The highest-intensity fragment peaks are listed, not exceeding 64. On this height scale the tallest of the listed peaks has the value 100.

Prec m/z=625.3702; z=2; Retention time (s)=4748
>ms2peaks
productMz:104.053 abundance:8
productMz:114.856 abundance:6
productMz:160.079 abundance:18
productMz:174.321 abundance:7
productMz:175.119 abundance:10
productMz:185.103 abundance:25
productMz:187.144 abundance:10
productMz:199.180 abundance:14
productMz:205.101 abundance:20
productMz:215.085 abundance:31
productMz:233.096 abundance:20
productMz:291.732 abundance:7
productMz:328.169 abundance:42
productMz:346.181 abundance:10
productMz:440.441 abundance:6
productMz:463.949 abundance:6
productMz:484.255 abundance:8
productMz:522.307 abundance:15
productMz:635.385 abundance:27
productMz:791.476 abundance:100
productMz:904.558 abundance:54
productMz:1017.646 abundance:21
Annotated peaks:
m/z 175.119: y1 +R
m/z 522.307: y4 +LSF
m/z 635.385: y5 +I
m/z 791.476: y7 +GV
m/z 904.558: y8 +I
m/z 1017.646: y9 +I
m/z 233.096: b2 +MT
m/z 346.181: b3 +I
m/z 215.085: b2-H2O
m/z 328.169: b3-H2O
m/z 205.101: a2
m/z 104.053: imm. M
Putative peptide: MTIIGVILSFR
Confidence: 0.99
Monoisotopic mass: 1248.7264 Da
Measured neutral mass: 1248.726 Da
Residues whose order the peaks leave open: M1-T2, G5-V6, L8-F10

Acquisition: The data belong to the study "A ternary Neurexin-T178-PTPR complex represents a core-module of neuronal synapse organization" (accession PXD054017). The study covers Mus musculus and Rattus norvegicus. Sample details: genotype: T178B knockdown (shRNA); treatment: affinity purification with anti-PTPRS; method: Q Exactive HF-X, HCD top25. Protein digestion was performed with trypsin.